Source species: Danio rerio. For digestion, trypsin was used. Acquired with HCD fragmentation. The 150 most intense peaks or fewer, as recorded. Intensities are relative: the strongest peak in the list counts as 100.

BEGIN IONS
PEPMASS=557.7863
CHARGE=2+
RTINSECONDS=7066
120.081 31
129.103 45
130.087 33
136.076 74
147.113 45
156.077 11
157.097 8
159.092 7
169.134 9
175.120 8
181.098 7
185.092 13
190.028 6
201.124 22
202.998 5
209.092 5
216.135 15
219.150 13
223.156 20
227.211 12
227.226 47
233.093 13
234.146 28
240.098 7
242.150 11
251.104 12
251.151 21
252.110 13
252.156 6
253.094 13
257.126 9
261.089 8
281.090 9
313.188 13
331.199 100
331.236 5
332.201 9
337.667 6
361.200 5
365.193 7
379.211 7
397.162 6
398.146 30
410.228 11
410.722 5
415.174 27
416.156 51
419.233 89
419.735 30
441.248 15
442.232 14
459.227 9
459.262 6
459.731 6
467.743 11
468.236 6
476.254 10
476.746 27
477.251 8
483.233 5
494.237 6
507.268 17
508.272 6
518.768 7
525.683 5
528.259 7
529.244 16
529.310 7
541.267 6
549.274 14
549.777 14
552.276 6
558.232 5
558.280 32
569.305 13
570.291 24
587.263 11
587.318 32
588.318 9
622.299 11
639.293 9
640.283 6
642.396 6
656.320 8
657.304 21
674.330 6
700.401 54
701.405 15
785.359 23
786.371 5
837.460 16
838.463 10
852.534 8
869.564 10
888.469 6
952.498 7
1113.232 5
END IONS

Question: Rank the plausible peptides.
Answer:
* YNHIQQPSK, 0.99

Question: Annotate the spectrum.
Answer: 129.103 y1-H2O; 130.087 y1-NH3; 136.076 Y immonium; 147.113 y1; 157.097 int PS-CO; 185.092 int PS; 216.135 y2-H2O; 223.156 int HI-CO; 234.146 y2; 242.150 int IQ; 251.151 int HI; 252.110 int NH; 252.156 int HI isotope; 257.126 int QQ; 261.089 b2-NH3; 313.188 y3-H2O; 331.199 y3; 332.201 y3 isotope; 365.193 int NHI; 379.211 int HIQ; 397.162 b3-H2O; 398.146 b3-NH3; 410.228 y7-H2O++; 410.722 y7-NH3++; 415.174 b3; 419.233 y7++; 419.735 y7++ isotope; 441.248 y4-H2O; 442.232 y4-NH3; 459.262 y4; 467.743 y8-NH3++; 476.254 y8++; 507.268 int HIQQ; 508.272 int HIQQ isotope; 528.259 b4; 549.274 parent-NH3++; 549.777 parent-NH3++ isotope; 569.305 y5-H2O; 570.291 y5-NH3; 587.318 y5; 588.318 y5 isotope; 639.293 b5-NH3; 656.320 b5; 700.401 y6; 701.405 y6 isotope; 837.460 y7; 838.463 y7 isotope

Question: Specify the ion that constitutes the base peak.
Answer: The peak at m/z 331.199 belongs to y3, i.e. the last 3 residues (PSK), charge 1+.

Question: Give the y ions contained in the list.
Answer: y1, y2, y3, y4, y5, y6, y7 and y8.

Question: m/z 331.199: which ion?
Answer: What appears at m/z 331.199 is y3, namely the last 3 residues (PSK), charge 1+.